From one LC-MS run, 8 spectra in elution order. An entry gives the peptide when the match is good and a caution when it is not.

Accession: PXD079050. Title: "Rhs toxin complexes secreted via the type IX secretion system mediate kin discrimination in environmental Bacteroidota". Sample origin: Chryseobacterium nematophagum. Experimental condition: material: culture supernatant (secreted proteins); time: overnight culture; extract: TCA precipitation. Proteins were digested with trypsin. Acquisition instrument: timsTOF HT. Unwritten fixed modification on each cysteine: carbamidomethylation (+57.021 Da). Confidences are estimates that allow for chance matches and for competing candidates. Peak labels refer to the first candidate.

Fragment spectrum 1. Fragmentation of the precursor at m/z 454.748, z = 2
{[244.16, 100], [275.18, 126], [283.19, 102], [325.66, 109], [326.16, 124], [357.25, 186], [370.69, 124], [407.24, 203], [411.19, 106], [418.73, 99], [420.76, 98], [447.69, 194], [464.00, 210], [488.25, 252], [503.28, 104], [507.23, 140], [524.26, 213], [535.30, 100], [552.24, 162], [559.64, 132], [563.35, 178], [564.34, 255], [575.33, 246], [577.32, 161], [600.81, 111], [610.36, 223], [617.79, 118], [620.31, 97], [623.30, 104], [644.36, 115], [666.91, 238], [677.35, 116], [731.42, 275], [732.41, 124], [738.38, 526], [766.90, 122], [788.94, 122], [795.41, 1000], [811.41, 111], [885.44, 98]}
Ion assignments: 244.16 = y2; 357.25 = y3; 575.33 = y5; 738.38 = y6; 795.41 = y7; 552.24 = b5; 488.25 = b5-CH4SO; 524.26 = a5
Putative IDs:
- IGYAM(ox)IPK: 98%

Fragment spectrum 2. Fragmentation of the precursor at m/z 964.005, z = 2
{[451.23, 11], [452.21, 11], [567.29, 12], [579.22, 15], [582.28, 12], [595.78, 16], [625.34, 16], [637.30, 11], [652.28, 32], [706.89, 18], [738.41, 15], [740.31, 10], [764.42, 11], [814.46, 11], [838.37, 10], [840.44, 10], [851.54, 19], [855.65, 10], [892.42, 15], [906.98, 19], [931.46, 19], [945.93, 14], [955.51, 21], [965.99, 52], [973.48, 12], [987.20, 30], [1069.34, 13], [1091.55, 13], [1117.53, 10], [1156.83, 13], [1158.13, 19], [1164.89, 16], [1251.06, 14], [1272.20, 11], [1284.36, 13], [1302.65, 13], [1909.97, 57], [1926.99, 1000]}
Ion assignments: 625.34 = y5; 706.89 = y12 2+; 906.98 = y16 2+; 652.28 = b6; 838.37 = b8; 1302.65 = b12; 1926.99 = precursor
Putative IDs:
- NSQANHSVTHLLHEALR: 90%

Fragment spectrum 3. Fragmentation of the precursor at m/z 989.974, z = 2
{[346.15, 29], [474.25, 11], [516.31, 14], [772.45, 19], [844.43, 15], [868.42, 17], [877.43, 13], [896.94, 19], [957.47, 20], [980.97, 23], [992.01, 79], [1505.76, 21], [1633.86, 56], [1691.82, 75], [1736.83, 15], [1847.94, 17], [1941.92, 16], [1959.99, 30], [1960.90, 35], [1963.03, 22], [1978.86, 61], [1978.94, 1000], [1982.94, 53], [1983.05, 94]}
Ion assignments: 516.31 = y5; 1691.82 = y15; 896.94 = y16 2+; 980.97 = precursor-H2O 2+; 1978.94 = precursor
Putative IDs:
- GETPHFDYVCSAVAQGIK: 60%

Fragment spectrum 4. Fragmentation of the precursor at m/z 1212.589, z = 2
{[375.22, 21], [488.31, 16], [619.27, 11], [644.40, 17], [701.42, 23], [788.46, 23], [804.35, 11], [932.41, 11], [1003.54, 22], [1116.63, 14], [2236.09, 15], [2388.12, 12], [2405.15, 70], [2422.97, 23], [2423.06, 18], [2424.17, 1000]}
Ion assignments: 375.22 = y3; 488.31 = y4; 644.40 = y6; 701.42 = y7; 788.46 = y8; 1003.54 = y10; 1116.63 = y11; 2236.09 = y21; 619.27 = b6; 804.35 = b8; 932.41 = b9; 2424.17 = precursor
Putative IDs:
- TSNQSTANQFNDLSQSGGVIDLK: 90%

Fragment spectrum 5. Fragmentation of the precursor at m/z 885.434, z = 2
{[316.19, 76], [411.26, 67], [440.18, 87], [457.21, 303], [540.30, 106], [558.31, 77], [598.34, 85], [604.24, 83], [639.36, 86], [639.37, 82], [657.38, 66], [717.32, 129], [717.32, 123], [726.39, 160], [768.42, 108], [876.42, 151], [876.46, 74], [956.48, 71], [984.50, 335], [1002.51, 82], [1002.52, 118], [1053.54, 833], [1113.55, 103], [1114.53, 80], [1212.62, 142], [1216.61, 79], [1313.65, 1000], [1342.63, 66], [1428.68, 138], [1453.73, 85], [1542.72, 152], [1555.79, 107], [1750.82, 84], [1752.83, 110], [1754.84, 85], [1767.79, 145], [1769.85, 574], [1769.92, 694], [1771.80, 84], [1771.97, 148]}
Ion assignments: 598.34 = y4; 726.39 = y5; 956.48 = y7; 1053.54 = y8; 1216.61 = y9; 1313.65 = y10; 1428.68 = y11; 1542.72 = y12; 457.21 = b4; 717.32 = b6; 440.18 = b4-NH3; 876.42 = precursor-H2O 2+; 1769.85 = precursor
Putative IDs:
- INNDPYPTEQLFYR: 99%

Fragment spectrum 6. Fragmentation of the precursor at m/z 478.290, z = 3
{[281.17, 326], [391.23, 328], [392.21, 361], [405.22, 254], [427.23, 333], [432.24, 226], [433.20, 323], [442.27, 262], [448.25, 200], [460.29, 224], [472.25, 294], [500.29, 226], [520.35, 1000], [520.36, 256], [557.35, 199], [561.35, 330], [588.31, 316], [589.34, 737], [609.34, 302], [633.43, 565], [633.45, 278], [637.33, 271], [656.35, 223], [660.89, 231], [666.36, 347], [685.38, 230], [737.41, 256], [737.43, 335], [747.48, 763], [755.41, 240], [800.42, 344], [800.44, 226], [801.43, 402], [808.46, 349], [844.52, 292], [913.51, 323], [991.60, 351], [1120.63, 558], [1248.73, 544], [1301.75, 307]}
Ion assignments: 520.35 = y4; 633.43 = y5; 747.48 = y6; 844.52 = y7; 991.60 = y8; 1120.63 = y9; 1248.73 = y10; 442.27 = b4; 589.34 = b5; 800.42 = b7; 913.51 = b8; 1301.75 = y11-H2O; 392.21 = b7-NH3 2+; 448.25 = b8-H2O 2+
Putative IDs:
- LAKEFPNLFLIK: 99%

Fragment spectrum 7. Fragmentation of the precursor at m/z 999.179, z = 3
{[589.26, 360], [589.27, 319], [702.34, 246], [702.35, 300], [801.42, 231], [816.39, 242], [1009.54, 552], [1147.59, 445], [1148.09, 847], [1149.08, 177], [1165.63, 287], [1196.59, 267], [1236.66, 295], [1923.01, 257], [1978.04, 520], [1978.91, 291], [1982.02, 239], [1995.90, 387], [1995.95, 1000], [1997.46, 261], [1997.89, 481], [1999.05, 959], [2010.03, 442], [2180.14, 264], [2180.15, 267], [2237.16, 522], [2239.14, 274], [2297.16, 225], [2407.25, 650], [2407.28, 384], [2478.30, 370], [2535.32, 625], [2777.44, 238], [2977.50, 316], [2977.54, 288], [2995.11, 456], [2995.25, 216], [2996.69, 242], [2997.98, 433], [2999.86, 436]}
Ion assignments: 1923.01 = y18; 2010.03 = y19; 2180.14 = y21; 2237.16 = y22; 1147.59 = y23 2+; 2407.25 = y24; 2478.30 = y25; 2535.32 = y26; 2777.44 = y28; 589.26 = b6; 702.35 = b7; 816.39 = b9; 1148.09 = y23 2+ iso1
Putative IDs:
- SMELGALGGGISGSGPSIFMLAEKEETAKK: 90%

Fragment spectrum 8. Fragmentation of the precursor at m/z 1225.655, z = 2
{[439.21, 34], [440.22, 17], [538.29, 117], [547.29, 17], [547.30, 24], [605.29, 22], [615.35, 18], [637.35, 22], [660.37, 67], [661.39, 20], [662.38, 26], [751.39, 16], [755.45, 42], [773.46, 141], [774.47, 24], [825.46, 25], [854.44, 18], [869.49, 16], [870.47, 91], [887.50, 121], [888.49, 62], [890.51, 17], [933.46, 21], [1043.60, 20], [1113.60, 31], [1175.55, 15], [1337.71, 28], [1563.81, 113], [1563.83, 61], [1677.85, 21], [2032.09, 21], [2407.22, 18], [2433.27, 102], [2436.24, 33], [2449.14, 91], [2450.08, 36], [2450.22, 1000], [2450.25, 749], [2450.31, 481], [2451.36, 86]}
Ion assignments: 439.21 = y3; 538.29 = y4; 637.35 = y5; 751.39 = y6; 1337.71 = y11; 1563.81 = y13; 1677.85 = y14; 2032.09 = y17; 547.29 = b5; 660.37 = b6; 773.46 = b7; 887.50 = b8; 1113.60 = b10; 755.45 = b7-H2O; 869.49 = b8-H2O; 870.47 = b8-NH3; 2450.31 = precursor
Putative IDs:
- VFTAQLLNPELPQFTNVVYEK: 99%